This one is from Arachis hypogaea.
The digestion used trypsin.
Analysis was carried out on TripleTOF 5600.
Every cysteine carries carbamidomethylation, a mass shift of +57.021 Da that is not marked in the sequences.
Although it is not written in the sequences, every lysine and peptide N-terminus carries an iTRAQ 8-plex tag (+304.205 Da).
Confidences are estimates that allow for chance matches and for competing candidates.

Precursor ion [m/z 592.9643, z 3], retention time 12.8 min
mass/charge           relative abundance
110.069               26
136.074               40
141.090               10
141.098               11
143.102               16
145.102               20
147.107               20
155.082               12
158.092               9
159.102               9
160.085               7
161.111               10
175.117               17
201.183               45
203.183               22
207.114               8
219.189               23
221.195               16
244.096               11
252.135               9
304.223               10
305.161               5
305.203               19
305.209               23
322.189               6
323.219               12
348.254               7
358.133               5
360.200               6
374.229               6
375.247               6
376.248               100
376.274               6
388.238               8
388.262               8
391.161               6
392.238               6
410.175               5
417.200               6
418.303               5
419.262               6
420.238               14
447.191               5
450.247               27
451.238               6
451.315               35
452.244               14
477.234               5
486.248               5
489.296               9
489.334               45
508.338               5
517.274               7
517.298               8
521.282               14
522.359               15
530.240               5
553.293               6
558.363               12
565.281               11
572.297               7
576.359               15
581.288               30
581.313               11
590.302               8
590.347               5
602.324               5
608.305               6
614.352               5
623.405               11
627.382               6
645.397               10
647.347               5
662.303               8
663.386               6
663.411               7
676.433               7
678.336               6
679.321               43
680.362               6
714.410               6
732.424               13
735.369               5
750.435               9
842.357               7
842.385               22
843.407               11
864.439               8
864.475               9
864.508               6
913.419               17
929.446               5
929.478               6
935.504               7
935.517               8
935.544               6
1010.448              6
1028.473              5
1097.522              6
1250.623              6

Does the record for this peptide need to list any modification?
No, nothing to report.

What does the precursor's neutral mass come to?
The m/z less the proton mass (1.00728), all multiplied by 3, is 1775.871 Da.

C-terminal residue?
Arginine, i.e. R.

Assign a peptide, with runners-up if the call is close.
AISSSNAYNDQFR, 0.99

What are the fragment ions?
136.074 → Imm-Y
158.092 → y(1)-NH3
175.117 → y(1)
305.161 → y(2)-NH3
322.189 → y(2)
348.254 → a(1)
376.248 → b(1)
391.161 → internal DQF
450.247 → y(3)
489.334 → b(2)
558.363 → b(3)-H2O
565.281 → y(4)
576.359 → b(3)
645.397 → b(4)-H2O
663.386 → b(4)
679.321 → y(5)
732.424 → b(5)-H2O
750.435 → b(5)
842.385 → y(6)
864.475 → b(6)
913.419 → y(7)
935.504 → b(7)
1010.448 → y(8)-NH3

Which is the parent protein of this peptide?
Uncharacterized protein (Ahy_A04g017076, A0A445D9V9), residues 120 to 132.